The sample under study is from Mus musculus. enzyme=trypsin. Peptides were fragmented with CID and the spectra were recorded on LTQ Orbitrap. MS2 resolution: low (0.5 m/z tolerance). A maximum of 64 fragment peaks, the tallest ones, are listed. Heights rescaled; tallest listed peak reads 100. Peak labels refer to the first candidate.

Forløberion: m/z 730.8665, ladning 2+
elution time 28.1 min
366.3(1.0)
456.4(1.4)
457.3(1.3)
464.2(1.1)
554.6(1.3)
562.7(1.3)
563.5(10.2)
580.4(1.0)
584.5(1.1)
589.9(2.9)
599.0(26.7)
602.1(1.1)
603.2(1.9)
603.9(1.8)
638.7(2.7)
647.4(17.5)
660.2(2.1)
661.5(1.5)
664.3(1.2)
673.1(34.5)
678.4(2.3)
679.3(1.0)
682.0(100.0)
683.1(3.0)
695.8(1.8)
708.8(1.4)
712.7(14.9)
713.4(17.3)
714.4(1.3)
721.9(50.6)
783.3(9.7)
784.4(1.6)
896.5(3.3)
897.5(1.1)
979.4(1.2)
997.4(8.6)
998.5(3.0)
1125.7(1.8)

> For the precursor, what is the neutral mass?
Neutral mass: 1459.718 Da; formula: (m/z − 1.00728) × 2.

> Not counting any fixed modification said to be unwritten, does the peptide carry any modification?
Yes, specifically phosphorylation on S1.

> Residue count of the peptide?
Peptide length = 13 residues.

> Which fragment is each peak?
366.3 b4-H3PO4
563.5 y10²⁺
580.4 b6-H3PO4
589.9 y11-H2O²⁺
599.0 y11²⁺
647.4 y12²⁺
660.2 b6-H2O
678.4 b6
679.3 b6 13C
682.0 precursor-H3PO4²⁺
721.9 precursor-H2O²⁺
783.3 y7
784.4 y7 13C
896.5 y8
897.5 y8 13C
997.4 y9
998.5 y9 13C

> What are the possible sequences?
S(+79.97)PAKTITPQNAPR
Conf.: 99%